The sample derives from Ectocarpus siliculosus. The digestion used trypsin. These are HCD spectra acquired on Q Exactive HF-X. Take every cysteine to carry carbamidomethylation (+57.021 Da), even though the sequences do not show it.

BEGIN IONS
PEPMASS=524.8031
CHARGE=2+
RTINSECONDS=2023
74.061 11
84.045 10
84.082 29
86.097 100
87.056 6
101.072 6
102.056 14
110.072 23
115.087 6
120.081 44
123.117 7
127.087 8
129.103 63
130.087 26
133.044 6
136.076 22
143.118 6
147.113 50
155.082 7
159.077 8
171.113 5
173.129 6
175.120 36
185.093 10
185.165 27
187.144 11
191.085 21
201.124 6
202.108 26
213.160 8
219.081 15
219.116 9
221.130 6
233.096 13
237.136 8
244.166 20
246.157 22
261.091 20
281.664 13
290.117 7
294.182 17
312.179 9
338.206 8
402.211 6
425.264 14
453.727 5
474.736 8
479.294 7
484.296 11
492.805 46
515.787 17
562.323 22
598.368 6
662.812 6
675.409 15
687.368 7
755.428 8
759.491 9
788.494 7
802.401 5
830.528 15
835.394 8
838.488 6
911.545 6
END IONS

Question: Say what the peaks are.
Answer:
147.11,y(1)
294.18,y(2)
759.49,y(6)
830.53,y(7)
219.08,b(2)
290.12,b(3)
755.43,b(7)
129.10,y(1)-H2O
130.09,y(1)-NH3
155.08,b(2)-CH4SO
191.09,a(2)
492.81,precursor-CH4SO(2+)
84.08,imm. K-NH3
86.10,imm. L/I
120.08,imm. F

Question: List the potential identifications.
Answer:
1) M[+15.9949]AALRPVFK [near certain]